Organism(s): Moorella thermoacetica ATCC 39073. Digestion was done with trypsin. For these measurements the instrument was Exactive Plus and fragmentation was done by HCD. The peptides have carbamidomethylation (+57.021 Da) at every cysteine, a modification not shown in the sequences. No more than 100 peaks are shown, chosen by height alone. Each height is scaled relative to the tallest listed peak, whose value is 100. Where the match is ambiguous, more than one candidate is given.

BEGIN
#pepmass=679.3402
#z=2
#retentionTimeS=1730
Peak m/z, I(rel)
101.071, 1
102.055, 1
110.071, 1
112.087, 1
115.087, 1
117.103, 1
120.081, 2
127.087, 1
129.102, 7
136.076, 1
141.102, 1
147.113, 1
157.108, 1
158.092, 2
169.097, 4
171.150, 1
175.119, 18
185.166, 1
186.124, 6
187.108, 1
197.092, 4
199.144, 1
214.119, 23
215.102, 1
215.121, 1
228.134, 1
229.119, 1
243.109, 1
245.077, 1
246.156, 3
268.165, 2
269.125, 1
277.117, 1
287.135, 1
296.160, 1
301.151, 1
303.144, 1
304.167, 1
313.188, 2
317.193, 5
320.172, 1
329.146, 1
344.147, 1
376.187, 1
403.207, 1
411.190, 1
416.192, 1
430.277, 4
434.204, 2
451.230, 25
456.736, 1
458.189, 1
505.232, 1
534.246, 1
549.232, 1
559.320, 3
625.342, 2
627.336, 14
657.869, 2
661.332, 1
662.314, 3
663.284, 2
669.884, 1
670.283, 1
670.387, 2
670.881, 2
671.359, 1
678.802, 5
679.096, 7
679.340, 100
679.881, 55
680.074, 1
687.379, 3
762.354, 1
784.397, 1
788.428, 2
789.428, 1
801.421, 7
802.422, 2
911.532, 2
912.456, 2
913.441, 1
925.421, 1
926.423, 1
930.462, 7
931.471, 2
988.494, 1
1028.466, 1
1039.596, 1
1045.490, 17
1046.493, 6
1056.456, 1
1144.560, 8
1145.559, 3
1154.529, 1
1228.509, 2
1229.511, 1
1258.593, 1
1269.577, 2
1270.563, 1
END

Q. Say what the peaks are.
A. 175.119 (y1) | 246.156 (y2) | 317.193 (y3) | 430.277 (y4) | 559.320 (y5) | 687.379 (y6) | 801.421 (y7) | 930.462 (y8) | 1045.490 (y9) | 1144.560 (y10) | 1258.593 (y11) | 214.119 (b2) | 313.188 (b3) | 157.108 (y1-H2O) | 158.092 (y1-NH3) | 784.397 (y7-NH3) | 912.456 (y8-H2O) | 913.441 (y8-NH3) | 1028.466 (y9-NH3) | 197.092 (b2-NH3) | 296.160 (b3-NH3) | 411.190 (b4-NH3) | 186.124 (a2) | 679.340 (p++) | 187.108 (internal VD-CO) | 215.102 (internal VD) | 243.109 (internal NQ) | 245.077 (internal DE) | 329.146 (internal NVD) | 344.147 (internal VDE) | 458.189 (internal NVDE) | 101.071 (imm. Q) | 102.055 (imm. E) | 112.087 (imm. R-NH3) | 215.121 (b2 isotope) | 802.422 (y7 isotope) | 931.471 (y8 isotope) | 1046.493 (y9 isotope) | 1145.559 (y10 isotope)

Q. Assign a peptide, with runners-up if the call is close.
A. VNVDENQELAAR, 0.99

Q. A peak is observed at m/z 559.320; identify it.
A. At m/z 559.320 the ion is y5, which denotes the last 5 residues (ELAAR), charge 1+.

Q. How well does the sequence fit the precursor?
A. The m/z calculates to 679.3390, so the error is +1.8 ppm.